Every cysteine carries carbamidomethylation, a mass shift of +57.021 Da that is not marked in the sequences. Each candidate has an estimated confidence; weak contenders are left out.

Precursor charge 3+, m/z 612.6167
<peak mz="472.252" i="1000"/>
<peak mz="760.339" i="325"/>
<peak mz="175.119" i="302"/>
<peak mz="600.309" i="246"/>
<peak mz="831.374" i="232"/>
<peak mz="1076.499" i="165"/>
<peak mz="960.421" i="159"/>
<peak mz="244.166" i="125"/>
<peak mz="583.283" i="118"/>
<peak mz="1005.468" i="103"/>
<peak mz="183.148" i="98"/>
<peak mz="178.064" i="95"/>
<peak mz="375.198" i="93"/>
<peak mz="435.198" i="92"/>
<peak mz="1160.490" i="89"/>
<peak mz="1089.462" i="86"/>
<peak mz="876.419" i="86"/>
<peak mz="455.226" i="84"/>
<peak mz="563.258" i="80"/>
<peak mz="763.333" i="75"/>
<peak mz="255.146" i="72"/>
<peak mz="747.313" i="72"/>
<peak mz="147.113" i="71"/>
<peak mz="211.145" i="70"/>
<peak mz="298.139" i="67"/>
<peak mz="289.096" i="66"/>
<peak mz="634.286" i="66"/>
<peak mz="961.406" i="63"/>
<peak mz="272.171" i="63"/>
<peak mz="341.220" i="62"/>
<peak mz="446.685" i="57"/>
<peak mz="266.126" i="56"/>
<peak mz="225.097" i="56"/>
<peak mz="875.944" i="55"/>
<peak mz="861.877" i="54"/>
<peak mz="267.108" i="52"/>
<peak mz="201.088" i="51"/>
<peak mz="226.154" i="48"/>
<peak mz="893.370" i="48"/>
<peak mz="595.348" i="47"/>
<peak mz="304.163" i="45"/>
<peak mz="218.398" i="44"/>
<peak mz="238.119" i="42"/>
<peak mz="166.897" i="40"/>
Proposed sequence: LPAEHQAEEACQPAER
Match probability: 99%
Formula: C75H118N24O28S; Calculated mass: 1834.8268 Da; Matched intensity: 76%; Cleavages seen: 12 of 15; Residues the ladder does not order: A3-Q6
Assignments:
472.25	y4
760.34	y6
175.12	y1
600.31	y5
831.37	y7
1076.50	b10
960.42	y8
583.28	y5-NH3
1005.47	b9
183.15	a2
375.20	y3
435.20	internal-PAEH
1160.49	y10
1089.46	y9
876.42	b8
455.23	y4-NH3
563.26	internal-PAEHQ
211.15	b2
298.14	internal-PAE
289.10	internal-CQ
266.13	internal-HQ
861.88	y15++
267.11	internal-EH
201.09	internal-AE
304.16	y2

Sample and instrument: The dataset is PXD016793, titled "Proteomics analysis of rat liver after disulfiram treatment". This sample is of Rattus norvegicus origin. The sample was digested using trypsin. Instrument and fragmentation method: Q Exactive, HCD.